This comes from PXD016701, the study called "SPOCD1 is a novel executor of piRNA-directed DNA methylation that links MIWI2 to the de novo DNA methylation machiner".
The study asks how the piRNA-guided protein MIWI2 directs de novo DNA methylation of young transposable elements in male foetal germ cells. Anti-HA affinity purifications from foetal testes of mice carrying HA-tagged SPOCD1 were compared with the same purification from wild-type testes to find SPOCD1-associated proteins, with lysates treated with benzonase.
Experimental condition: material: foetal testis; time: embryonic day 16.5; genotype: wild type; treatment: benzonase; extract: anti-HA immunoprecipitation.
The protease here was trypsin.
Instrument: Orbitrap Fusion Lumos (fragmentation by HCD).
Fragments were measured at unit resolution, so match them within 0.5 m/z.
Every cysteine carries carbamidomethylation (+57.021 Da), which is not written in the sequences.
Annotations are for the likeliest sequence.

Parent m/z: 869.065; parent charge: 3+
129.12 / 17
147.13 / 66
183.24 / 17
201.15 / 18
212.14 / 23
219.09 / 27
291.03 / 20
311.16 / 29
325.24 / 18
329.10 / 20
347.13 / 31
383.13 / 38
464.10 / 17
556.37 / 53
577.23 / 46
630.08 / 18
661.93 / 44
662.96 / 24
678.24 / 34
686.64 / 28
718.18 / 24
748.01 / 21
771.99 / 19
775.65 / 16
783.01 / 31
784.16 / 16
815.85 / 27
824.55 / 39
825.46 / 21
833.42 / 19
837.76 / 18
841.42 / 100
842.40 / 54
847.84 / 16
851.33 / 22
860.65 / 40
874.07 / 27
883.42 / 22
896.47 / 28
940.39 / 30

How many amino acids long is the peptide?
Residue count: 21.

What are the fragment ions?
464.10 (y3 +CER), 577.23 (y4 +L), 678.24 (y5 +T), 841.42 (y6 +Y), 940.39 (y7 +V), 748.01 (y12^2+), 311.16 (b2 +M[+15.9949]Y), 556.37 (b9^2+), 661.93 (b11^2+ +PN), 718.18 (b12^2+ +L), 783.01 (b13^2+ +E), 833.42 (b14^2+ +T), 824.55 (b14-H2O^2+), 874.07 (b15-H2O^2+), 842.40 (y6 isotope)

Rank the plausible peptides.
M[+15.9949]YSHPLHNDPNLETVYTLCER - 99%

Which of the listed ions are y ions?
y3, y4, y5, y6, y7 and y12.